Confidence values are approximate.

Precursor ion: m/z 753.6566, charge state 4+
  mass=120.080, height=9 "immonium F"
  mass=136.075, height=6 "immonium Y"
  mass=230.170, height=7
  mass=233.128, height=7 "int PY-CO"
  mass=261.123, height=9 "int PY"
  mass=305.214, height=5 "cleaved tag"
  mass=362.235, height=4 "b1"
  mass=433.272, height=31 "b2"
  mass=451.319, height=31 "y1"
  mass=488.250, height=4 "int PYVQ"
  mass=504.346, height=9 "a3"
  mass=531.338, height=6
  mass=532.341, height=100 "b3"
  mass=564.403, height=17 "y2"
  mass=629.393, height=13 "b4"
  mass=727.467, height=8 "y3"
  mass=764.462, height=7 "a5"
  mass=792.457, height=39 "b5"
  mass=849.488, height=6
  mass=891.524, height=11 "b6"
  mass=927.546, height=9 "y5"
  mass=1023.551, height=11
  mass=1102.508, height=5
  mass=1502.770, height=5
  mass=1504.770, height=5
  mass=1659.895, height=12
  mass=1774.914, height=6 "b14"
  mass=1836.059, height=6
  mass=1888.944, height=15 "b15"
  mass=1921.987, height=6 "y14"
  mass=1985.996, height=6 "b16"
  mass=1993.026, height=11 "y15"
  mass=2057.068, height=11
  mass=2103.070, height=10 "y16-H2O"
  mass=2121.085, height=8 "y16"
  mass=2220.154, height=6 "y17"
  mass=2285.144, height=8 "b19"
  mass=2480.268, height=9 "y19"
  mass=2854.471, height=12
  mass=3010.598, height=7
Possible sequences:
- [+304.2071]-GAVPYVQAFDSLLANPVAEYLK[+304.2071], carrying a calcium ion in place of two protons (+37.947 Da) at an undetermined site | very likely
Species: Mus musculus
Precursor neutral mass: 3010.597 Da

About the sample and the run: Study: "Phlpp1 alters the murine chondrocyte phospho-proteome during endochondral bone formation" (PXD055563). Material from Mus musculus was analysed. Digestion of the proteins employed trypsin. Instrument used: Orbitrap Fusion Lumos.